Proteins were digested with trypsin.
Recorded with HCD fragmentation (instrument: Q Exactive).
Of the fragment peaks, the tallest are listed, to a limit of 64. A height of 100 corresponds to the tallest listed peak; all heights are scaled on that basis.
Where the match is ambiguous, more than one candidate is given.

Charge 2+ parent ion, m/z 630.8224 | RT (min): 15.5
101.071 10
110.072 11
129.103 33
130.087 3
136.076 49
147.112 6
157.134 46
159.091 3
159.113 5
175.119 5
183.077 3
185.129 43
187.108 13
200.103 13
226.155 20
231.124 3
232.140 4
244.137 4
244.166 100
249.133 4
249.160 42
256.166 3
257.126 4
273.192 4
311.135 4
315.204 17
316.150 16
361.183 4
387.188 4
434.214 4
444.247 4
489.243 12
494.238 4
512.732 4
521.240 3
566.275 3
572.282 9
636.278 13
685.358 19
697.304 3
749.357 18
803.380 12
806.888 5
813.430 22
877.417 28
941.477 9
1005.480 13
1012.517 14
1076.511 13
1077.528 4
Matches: {"ALAQQLM(+15.99)QERG": 0.99}
Modifications: oxidation on M7
Elemental formula: C51H89N17O18S
Monoisotopic mass: 1259.6292 Da
Precursor error: +0.8 ppm
Intensity explained: 35%
Backbone bonds with an ion: 8 of 10
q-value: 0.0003
Observed mass: 1259.630 Da
Peak assignments: 157.134 (a2); 185.129 (b2); 877.417 (y7); 749.357 (y6); 1012.517 (y9-CH4SO); 1005.480 (y8); 636.278 (y5); 1076.511 (y9); 489.243 (y4); 101.071 (imm. Q); 941.477 (y8-CH4SO); 572.282 (y5-CH4SO); 494.238 (y8-H2O++); 232.140 (y2); 361.183 (y3); 256.166 (b3)